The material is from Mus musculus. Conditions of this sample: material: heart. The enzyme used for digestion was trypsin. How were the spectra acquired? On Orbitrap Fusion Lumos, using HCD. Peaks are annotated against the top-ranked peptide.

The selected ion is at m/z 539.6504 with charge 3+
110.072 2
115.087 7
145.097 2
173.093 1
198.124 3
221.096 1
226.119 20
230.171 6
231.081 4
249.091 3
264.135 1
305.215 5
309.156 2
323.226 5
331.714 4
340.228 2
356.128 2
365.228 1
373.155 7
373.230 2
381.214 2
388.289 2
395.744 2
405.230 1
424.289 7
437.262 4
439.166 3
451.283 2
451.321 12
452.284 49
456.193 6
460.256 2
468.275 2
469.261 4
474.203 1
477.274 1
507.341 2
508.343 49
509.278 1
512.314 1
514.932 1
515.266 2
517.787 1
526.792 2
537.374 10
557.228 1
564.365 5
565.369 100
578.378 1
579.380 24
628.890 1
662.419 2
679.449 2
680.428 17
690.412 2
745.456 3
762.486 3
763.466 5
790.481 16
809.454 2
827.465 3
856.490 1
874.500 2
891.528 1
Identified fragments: b2 = 565.37, b1 = 452.28, y2 = 508.34, y3 = 579.38, internal-PQ = 226.12, y4 = 680.43, b4 = 790.48, y1 = 451.32, a2 = 537.37, internal-PQM[Oxidation] = 373.16, a1 = 424.29, tag ion = 305.22, y5-CH4SO = 763.47, y6-H2O++ = 469.26, y4-H2O++ = 331.71, internal-M[Oxidation]T-H2O = 231.08, internal-M[Oxidation]T = 249.09, a4 = 762.49, y5 = 827.47, internal-PQ-CO = 198.12, b3 = 662.42, y5-H2O = 809.45, internal-TA-CO = 145.10, y7++ = 526.79, internal-PQM[Oxidation]T = 474.20, y5-H2O++ = 405.23, internal-M[Oxidation]T-CO = 221.10, internal-TA = 173.09, y6-CH4SO = 891.53, y7-H2O++ = 517.79
Hits:
1. [TMTpro]-FIPQM[Oxidation]TAGK[TMTpro] (0.99)
Calculated mass: 1615.9253 Da; Precursor mass error: +2.5 ppm; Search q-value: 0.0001; Taxon: Mus musculus